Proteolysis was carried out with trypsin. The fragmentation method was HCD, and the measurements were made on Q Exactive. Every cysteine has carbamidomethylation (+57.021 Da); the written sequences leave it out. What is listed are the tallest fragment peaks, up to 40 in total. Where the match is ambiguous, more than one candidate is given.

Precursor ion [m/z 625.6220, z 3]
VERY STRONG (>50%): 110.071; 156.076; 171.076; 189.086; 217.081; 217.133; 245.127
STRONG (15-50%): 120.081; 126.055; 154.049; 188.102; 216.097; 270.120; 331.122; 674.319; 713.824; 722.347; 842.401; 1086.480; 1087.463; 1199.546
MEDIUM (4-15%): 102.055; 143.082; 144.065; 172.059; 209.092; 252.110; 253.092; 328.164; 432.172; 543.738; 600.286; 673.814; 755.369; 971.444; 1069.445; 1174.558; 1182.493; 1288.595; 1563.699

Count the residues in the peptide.
Number of residues: 16.

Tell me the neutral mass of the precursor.
Mass (neutral) 1873.844 Da, computed as (m/z − 1.00728) × 3.

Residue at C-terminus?
Histidine (H).

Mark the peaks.
189.086 a2, 217.081 b2, 217.133 int. PF-CO, 156.076 y1, 245.127 int. PF, 110.071 Imm-H, 722.347 y12++, 1086.480 y9, 216.097 int. NT, 188.102 int. NT-CO, 120.081 Imm-F, 1199.546 y10, 270.120 y2, 713.824 y12-NH3++, 331.122 b3, 842.401 y7, 971.444 y8, 600.286 y10++, 755.369 y6, 253.092 y2-NH3, 1069.445 y9-NH3, 673.814 y11++, 252.110 y2-H2O, 543.738 y9++, 102.055 Imm-E, 432.172 b4

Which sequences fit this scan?
SENTPFIDESLRTDNH
Confidence: 0.99

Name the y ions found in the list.
y1, y2, y6, y7, y8, y9, y10, y11 and y12.

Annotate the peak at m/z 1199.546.
The peak at m/z 1199.546 comes from y10, that is, the last 10 residues (IDESLRTDNH), charge 1+.

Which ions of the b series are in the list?
b2, b3 and b4.